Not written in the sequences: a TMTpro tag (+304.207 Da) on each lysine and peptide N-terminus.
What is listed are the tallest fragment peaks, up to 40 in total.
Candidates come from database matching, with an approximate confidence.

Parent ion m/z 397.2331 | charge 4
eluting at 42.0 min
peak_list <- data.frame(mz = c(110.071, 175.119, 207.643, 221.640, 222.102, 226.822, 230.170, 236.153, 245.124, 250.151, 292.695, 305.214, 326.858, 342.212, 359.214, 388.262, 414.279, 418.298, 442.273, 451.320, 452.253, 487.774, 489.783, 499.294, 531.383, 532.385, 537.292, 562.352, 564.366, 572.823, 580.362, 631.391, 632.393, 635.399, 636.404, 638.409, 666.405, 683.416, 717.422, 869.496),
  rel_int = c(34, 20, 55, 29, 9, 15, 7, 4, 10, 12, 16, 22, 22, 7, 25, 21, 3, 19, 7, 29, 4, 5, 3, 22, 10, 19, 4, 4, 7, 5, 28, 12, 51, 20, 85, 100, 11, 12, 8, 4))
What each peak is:
451.320	y(1) +K
580.362	y(2) +E
717.422	y(3) +H
359.214	y(3) 2+
452.253	y(4) 2+ +W
487.774	y(5) 2+ +A
572.823	y(7) 2+ +GI
442.273	b(1) +H
221.640	b(1) 2+
499.294	b(2) +G
250.151	b(2) 2+
683.416	b(4) +IA
342.212	b(4) 2+
869.496	b(5) +W
562.352	y(2)-H2O
414.279	a(1)
110.071	immonium H
305.214	intact tag
Ranked matches:
* HGIAWHEK, probability 99%
Cleavages seen: 7 of 7
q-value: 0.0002
Order not fixed by the main ion series: none

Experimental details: The protease used was trypsin. The mass spectrometer was Orbitrap Fusion Lumos.